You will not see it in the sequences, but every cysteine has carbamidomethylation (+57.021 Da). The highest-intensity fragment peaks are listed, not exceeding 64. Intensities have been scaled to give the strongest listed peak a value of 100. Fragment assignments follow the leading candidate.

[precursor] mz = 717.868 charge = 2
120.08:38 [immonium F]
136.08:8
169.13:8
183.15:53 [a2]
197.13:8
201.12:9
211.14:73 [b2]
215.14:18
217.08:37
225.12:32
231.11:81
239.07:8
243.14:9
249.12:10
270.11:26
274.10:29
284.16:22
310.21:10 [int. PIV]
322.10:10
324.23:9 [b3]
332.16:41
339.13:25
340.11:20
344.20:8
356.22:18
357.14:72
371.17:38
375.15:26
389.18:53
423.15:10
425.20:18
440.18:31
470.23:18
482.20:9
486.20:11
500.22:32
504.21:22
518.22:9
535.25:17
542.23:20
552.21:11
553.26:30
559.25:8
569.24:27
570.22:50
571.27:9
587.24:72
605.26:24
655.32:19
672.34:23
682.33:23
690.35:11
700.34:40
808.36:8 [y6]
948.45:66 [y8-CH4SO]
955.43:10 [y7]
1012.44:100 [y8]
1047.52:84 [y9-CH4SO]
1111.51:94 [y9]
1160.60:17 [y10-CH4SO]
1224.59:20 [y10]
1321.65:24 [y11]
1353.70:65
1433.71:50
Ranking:
1. IPIVGFEVM[Oxidation]EER (99%)
Mods: oxidation on M9 | Formula: C64H103N15O20S | Theoretical neutral mass: 1433.7225 Da | Matched intensity: 32% | Species: Trichoplusia ni | Precursor neutral mass: 1433.721 Da

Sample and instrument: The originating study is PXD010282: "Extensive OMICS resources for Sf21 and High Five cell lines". Species in the dataset: Spodoptera frugiperda and Trichoplusia ni. Proteins were digested with trypsin. Peaks come from MaxQuant's processed lists, in which most multiply charged fragments are given as 1+.